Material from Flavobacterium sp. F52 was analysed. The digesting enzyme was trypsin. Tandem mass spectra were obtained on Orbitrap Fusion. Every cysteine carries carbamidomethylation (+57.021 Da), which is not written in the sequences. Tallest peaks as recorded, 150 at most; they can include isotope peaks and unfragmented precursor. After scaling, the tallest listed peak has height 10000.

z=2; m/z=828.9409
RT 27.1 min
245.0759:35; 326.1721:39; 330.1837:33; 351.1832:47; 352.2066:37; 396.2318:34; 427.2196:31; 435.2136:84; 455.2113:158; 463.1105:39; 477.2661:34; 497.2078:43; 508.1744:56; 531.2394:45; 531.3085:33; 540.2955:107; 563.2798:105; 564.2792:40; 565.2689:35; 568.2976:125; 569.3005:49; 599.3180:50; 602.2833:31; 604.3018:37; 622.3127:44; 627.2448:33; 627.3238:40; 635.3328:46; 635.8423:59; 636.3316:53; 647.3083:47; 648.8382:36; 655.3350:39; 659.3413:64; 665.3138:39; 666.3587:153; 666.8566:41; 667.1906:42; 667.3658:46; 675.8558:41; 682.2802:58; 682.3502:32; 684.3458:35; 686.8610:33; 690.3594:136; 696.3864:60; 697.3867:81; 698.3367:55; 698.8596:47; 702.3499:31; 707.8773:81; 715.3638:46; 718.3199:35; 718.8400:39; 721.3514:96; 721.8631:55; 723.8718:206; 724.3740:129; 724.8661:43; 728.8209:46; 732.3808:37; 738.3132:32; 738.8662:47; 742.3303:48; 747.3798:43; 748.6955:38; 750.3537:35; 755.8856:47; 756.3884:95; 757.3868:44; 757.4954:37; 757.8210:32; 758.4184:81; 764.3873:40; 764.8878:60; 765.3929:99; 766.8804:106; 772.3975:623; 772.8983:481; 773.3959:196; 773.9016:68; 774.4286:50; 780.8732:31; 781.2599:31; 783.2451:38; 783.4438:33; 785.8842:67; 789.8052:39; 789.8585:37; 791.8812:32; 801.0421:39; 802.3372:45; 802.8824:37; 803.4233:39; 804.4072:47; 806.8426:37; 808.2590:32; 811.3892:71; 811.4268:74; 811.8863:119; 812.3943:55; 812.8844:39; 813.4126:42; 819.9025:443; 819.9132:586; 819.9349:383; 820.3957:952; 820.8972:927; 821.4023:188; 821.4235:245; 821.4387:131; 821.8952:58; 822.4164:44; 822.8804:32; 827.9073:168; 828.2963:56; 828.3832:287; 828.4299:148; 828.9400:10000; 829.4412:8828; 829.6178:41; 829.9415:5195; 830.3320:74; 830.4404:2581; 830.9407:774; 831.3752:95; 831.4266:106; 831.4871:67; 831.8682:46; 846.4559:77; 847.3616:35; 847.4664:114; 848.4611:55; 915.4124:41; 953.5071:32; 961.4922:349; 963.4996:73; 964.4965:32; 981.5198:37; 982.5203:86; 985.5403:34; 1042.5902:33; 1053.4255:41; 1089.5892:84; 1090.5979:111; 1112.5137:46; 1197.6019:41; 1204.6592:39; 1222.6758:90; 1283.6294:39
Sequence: LPDELKDGLIQSSNK [99%]
Modified residues: none; Calculated monoisotopic mass: 1655.8730 Da; Backbone bonds with an ion: 12 of 14; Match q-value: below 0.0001; Precursor neutral mass: 1655.867 Da; Order taken from the database: G8-L9
Fragment ions:
m/z 435.2136: y4
m/z 563.2798: y5
m/z 846.4559: y8
m/z 961.4922: y9
m/z 1089.5892: y10
m/z 666.3587: y12++
m/z 723.8718: y13++
m/z 772.3975: y14++
m/z 326.1721: b3
m/z 455.2113: b4
m/z 568.2976: b5
m/z 696.3864: b6
m/z 811.4268: b7
m/z 981.5198: b9
m/z 1222.6758: b11
m/z 698.8596: b13++
m/z 755.8856: b14++
m/z 659.3413: y6-NH3
m/z 715.3638: y13-NH3++
m/z 963.4996: b9-H2O
m/z 1204.6592: b11-H2O
m/z 690.3594: b13-NH3++
m/z 747.3798: b14-NH3++
m/z 427.2196: a4
m/z 819.9349: parent-H2O++
m/z 828.9400: parent++
m/z 698.3367: internal-PDELKD
m/z 564.2792: y5 13C
m/z 569.3005: b5 13C
m/z 666.8566: y12++ 13C
m/z 724.3740: y13++ 13C
m/z 772.8983: y14++ 13C
m/z 773.3959: y14++ 13C2
m/z 773.9016: y14++ 13C3
m/z 829.4412: parent++ 13C
m/z 829.9415: parent++ 13C2
m/z 830.4404: parent++ 13C3
m/z 964.4965: b9-H2O 13C
m/z 1090.5979: y10 13C